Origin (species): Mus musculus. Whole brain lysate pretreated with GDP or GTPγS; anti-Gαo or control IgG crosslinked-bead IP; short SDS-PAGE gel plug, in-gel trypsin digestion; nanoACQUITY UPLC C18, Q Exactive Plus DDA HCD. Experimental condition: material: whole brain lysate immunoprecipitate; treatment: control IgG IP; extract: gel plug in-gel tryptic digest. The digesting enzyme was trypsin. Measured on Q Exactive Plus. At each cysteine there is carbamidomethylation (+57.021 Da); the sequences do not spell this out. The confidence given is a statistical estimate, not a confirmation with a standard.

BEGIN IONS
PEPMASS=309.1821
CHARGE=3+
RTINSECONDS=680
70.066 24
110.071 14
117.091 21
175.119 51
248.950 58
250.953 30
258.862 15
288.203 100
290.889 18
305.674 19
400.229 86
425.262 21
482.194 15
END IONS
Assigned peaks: H immonium 110.071 | y1 175.119 | y2 288.203 | b3 400.229 | y3 425.262
Suggested sequence: RKDTHIR, probability 99%
Mods: none; Elemental formula: C38H68N16O11; Calculated monoisotopic mass: 924.5253 Da; Cleavages seen: 4 of 6; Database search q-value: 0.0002; Source protein: Rab11 family-interacting protein 2 (Rab11fip2, G3XA57); Neutral mass: 924.524 Da; Order taken from the database: R1-D3